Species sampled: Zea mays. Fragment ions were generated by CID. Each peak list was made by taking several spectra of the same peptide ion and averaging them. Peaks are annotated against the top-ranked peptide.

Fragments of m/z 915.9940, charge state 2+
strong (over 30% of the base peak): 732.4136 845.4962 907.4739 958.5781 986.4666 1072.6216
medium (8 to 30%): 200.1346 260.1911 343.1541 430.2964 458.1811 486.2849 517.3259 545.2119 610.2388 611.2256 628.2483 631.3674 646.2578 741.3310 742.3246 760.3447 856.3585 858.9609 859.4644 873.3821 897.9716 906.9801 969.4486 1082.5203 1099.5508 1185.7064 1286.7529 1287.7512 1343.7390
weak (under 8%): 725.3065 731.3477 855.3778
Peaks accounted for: y2 +LK 260.1911, y4 +GL 430.2964, y5 +S 517.3259, y6 +N 631.3674, y7 +T 732.4136, y8 +I 845.4962, y9 +I 958.5781, y10 +N 1072.6216, y11 +L 1185.7064, y12 +T 1286.7529, y16 2+ 858.9609, b3 +NLD 343.1541, b4 +D 458.1811, b5 +S 545.2119, b6 +T 646.2578, b8 +LN 873.3821, b9 +I 986.4666, b10 +I 1099.5508, b6-H2O 628.2483, b7-H2O 741.3310, b8-H2O 855.3778, b8-NH3 856.3585, b10-NH3 1082.5203, a2 200.1346, precursor-H2O 2+ 906.9801, precursor-NH3 2+ 907.4739, b7-H2O 13C 742.3246, y16 2+ 13C 859.4644, y12 13C 1287.7512
Call: NLDDSTLNIITNSGLLK, probability 99%
Modifications: none
Elemental formula: C78H135N21O29
Theoretical neutral mass: 1829.9735 Da
Share of listed intensity explained: 86%
Cleavages seen: 13 of 16
Order taken from the database: L2-D3, G14-L15, L16-K17